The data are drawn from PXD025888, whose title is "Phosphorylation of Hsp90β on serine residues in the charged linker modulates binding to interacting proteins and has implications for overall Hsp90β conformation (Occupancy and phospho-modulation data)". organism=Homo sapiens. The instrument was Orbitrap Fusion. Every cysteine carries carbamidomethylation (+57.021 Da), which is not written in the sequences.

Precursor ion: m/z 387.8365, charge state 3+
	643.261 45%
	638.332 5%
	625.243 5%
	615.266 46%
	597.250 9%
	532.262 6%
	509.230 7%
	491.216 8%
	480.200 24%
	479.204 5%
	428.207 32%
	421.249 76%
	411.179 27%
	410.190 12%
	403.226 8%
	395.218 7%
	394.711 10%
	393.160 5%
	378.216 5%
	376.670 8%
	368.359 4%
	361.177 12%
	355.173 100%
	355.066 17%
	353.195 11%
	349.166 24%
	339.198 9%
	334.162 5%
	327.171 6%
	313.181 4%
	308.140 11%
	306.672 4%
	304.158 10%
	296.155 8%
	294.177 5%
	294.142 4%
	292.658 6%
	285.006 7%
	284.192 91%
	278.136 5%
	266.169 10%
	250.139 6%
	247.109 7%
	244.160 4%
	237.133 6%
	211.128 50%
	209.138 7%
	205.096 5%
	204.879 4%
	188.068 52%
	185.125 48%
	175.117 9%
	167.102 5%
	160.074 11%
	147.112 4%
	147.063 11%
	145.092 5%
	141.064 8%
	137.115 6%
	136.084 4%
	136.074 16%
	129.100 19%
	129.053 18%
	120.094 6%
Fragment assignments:
185.125: y1 +R[Label:13C(6)15N(4)]
284.192: y2 +V
421.249: y3 +H
211.128: y3++
292.658: y4++ +Y
296.155: b2 +R[Label:13C(6)15N(4)]E
411.179: b3 +D
327.171: y5-H3PO4++
480.200: b4-H3PO4
643.261: b5-H3PO4
355.173: precursor-H3PO4+++
209.138: int(HV-CO)
237.133: int(HV)
136.074: imm Y
Matches:
1) R[Label:13C(6)15N(4)]EDS[Phospho]YHVR[Label:13C(6)15N(4)] (firm, 99%)
Mods: a heavy SILAC label on R1, phosphorylation on S4 and a heavy SILAC label on R8 | Monoisotopic mass: 1160.4879 Da | Error: -0.2 ppm | Bonds covered: 6 of 7 | Protein's organism: Homo sapiens | Measured neutral mass: 1160.488 Da